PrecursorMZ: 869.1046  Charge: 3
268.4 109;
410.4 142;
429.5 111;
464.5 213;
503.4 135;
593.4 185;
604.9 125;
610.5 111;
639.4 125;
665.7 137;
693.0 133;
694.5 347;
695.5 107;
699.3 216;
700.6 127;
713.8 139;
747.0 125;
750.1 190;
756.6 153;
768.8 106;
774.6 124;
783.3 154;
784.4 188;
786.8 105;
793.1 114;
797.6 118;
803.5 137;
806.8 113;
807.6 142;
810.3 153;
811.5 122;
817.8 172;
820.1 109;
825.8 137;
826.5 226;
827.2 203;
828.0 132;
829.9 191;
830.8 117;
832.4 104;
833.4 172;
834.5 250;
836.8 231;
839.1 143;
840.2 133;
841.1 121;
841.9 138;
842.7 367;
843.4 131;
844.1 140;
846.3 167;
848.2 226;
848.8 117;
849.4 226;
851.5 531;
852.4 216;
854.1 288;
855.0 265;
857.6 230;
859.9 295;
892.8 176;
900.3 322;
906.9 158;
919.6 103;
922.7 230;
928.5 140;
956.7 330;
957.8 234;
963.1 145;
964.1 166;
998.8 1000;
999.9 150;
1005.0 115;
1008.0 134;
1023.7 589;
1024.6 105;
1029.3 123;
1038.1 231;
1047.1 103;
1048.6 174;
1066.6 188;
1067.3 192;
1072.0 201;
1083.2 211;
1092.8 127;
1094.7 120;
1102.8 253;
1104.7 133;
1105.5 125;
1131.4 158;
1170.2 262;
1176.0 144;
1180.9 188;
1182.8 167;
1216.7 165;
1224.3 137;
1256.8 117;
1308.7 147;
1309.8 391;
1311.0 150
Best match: [+57.0215]-TPFGAYGGLLKDFSATDLTEFAAR (prob. 0.55); else TPFGAYGGLLK[+57.0215]DFSATDLTEFAAR (prob. 0.05)
The doubt is over which residue is modified.
Peak labels under the best match:
y4	464.5
b12++	639.4
y6 or b6	694.5
b14++	756.6
y14++	786.8
y7	807.6
b16++	842.7
b17++	900.3
y8	922.7
y18++ or b18++	956.7
y9	1023.7
y9 isotope	1024.6
y19++	1038.1
y10	1094.7
y22++	1176.0
b22++	1180.9
y23++	1224.3

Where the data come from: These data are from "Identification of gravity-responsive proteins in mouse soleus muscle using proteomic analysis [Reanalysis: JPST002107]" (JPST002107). Source species: Mus musculus. Proteins were cut into peptides with trypsin. The spectra come from LTQ Orbitrap Elite, and fragmentation was by CID. Expect fragment mass errors of up to 0.5 m/z.